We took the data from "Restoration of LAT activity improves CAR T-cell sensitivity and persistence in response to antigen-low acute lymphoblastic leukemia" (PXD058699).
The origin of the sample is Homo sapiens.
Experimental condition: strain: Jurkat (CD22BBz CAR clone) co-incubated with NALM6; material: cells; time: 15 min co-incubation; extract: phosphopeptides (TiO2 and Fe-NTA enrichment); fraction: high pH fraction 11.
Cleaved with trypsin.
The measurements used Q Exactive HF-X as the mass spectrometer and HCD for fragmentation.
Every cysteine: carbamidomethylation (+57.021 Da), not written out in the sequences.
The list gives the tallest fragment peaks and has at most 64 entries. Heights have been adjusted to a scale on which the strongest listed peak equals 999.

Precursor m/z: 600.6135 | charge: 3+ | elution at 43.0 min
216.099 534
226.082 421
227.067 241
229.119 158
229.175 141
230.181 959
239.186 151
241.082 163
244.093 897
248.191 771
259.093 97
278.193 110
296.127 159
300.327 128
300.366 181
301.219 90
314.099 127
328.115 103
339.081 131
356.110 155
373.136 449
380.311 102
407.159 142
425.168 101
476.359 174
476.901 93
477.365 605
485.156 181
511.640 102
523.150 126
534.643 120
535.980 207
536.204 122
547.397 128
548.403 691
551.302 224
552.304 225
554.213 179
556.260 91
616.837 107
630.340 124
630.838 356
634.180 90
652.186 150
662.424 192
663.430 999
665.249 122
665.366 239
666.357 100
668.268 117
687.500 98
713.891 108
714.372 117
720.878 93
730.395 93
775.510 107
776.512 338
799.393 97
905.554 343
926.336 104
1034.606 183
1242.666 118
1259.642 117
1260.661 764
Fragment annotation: 248.191 -> y2 | 380.311 -> y3 | 477.365 -> y4 | 239.186 -> y4(2+) | 548.403 -> y5 | 663.430 -> y6 | 776.512 -> y7 | 905.554 -> y8 | 1034.606 -> y9 | 244.093 -> b2 | 373.136 -> b3 | 230.181 -> y2-H2O | 616.837 -> y11-H3PO4(2+) | 665.366 -> y12-H3PO4(2+) | 226.082 -> b2-H2O | 227.067 -> b2-NH3 | 356.110 -> b3-NH3 | 926.336 -> b8-H3PO4 | 216.099 -> a2 | 229.119 -> int(ID) | 241.082 -> int(EE-H2O) | 259.093 -> int(EE) | 301.219 -> int(APK[+4.0251]) | 652.186 -> int(PS[+79.9663]EEE)
Sequence: NEEPS[+79.9663]EEEIDAPK[+4.0251]PK[+4.0251]
Est. probability: 0.99
PTMs: phosphorylation on S5, a SILAC label on K13 and a SILAC label on K15 | Chemical formula: C72H107[2H]8N18O33P | Calculated monoisotopic mass: 1798.8114 Da | Precursor error: +4.1 ppm | Matched intensity: 59% | Backbone bonds with an ion: 10 of 14 | From protein: Nucleolar RNA helicase 2 (DDX21, Q9NR30) | Species: Homo sapiens | Observed mass: 1798.819 Da | Stretches of unproven order: N1-E2, P4-E6, P14-K15